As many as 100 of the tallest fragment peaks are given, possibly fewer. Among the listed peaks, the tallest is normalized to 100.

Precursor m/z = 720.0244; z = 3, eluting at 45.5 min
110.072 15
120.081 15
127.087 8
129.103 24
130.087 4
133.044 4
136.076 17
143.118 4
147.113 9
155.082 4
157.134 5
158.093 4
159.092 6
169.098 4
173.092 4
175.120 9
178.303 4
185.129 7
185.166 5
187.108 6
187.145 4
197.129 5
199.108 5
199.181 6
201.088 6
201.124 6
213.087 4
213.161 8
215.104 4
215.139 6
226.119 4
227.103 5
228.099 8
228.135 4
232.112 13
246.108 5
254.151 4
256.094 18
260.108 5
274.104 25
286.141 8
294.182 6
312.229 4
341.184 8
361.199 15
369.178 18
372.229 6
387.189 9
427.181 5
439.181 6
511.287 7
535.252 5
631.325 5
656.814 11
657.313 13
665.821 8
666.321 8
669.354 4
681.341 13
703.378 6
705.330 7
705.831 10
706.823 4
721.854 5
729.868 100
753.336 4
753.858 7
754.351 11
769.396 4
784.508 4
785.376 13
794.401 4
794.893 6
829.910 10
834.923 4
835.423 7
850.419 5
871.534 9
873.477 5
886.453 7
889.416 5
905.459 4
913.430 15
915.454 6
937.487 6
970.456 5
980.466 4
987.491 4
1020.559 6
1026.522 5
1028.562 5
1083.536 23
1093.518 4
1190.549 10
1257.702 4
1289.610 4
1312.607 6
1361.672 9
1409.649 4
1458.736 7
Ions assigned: 147.11: y1+, 873.48: y7+, 1020.56: y8+, 1361.67: y11+, 681.34: y11++, 1458.74: y12+, 729.87: y12++, 794.40: y13++, 829.91: y14++, 886.45: y15++, 274.10: b3+, 387.19: b4+, 129.10: y1-H2O+, 130.09: y1-NH3+, 785.38: y13-H2O++, 256.09: b3-H2O+, 369.18: b4-H2O+, 246.11: a3+, 439.18: int(PPED), 120.08: imm(F)
Possible peptides: {"DGTLIAEPPEDFQVDRLDK": 0.90}
Monoisotopic mass: 2157.0590 Da | Intensity explained: 37% | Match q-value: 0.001 | Precursor neutral mass: 2157.051 Da | Order not fixed by the main ion series: D1-T3, P9-D11, Q13-D18

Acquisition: Digestion was done with trypsin. Spectra were acquired by HCD fragmentation; the instrument was Orbitrap Fusion Lumos.